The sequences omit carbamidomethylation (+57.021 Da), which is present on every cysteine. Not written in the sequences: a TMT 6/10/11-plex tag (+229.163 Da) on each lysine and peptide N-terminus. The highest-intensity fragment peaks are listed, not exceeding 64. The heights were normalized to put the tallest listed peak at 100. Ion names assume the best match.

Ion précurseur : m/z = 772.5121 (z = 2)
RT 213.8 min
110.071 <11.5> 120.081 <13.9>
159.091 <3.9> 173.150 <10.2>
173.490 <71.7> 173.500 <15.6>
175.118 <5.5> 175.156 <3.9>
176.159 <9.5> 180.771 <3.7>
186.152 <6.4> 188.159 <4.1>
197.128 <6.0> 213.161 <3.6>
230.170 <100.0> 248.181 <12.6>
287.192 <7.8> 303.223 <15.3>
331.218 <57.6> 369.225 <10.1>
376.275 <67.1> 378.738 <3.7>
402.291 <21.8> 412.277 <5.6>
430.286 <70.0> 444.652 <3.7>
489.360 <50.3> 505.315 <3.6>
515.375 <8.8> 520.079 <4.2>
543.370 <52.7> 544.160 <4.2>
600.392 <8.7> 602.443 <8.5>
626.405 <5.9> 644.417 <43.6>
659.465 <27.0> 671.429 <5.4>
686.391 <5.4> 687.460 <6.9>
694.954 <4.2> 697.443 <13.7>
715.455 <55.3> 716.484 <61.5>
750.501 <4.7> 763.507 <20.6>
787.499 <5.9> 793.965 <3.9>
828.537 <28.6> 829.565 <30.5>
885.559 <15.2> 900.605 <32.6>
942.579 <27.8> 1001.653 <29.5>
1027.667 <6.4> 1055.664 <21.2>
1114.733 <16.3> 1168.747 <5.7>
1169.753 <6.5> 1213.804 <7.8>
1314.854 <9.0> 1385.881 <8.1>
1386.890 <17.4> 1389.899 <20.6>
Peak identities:
mz,ion
376.275,y1 +K
489.360,y2 +L
602.443,y3 +I
659.465,y4 +G
716.484,y5 +G
829.565,y6 +L
900.605,y7 +A
1001.653,y8 +T
1114.733,y9 +L
1213.804,y10 +V
331.218,b1 +T
430.286,b2 +V
543.370,b3 +L
644.417,b4 +T
715.455,b5 +A
828.537,b6 +L
885.559,b7 +G
942.579,b8 +G
1055.664,b9 +I
1168.747,b10 +L
412.277,b2-H2O
626.405,b4-H2O
697.443,b5-H2O
303.223,a1
402.291,a2
515.375,a3
687.460,a5
1027.667,a9
763.507,p-H2O²⁺
213.161,int VL
230.170,whole tag
1169.753,b10 iso1
Proposed sequence: TVLTALGGILK
Chance of being right: 99%
Calculated mass: 1543.0115 Da; Precursor error: -1.2 ppm; Cleavages seen: 10 of 10; Observed mass: 1543.010 Da; Cleavage: one end was not made by the enzyme; Order not shown by the fragments: none

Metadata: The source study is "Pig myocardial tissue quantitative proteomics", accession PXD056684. The biological source of the sample is Sus scrofa domesticus. The sample: strain: Large White; material: myocardial tissue. The peptides come from proteins digested with trypsin. How were the spectra acquired? On Orbitrap Fusion, using HCD.